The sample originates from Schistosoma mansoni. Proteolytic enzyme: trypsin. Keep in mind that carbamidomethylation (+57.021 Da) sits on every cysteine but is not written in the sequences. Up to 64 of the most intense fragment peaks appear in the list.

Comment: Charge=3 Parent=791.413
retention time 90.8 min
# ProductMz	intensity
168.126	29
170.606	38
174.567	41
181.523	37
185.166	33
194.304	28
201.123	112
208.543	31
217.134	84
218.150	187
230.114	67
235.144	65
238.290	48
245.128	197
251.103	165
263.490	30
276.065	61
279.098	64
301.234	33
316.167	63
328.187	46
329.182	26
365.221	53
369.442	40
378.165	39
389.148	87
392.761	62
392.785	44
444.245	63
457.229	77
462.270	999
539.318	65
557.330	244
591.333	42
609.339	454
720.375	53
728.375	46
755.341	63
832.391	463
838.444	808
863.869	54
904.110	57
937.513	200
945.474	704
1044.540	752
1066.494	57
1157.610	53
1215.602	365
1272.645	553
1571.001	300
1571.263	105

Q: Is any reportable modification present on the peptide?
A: No reportable modification.

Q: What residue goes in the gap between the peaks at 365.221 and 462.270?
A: The gap equals 97.049 and corresponds to proline (P), which has a residue mass of 97.053.

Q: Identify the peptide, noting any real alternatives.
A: KTVDICDLVLDYVTQFPFAK
Estimated probability: 0.99

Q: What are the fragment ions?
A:
218.150: y2
365.221: y3
462.270: y4
609.339: y5
838.444: y7
937.513: y8
1215.602: y10
444.245: b4
557.330: b5
832.391: b7
945.474: b8
1044.540: b9
1272.645: b11
201.123: y2-NH3
720.375: y6-NH3
539.318: b5-H2O
217.134: internal FP-CO
230.114: internal TQ
245.128: internal FP
251.103: internal DY-CO
276.065: internal CD
279.098: internal DY
316.167: internal PFA
328.187: internal VDI
329.182: internal VTQ
378.165: internal DYV
389.148: internal DIC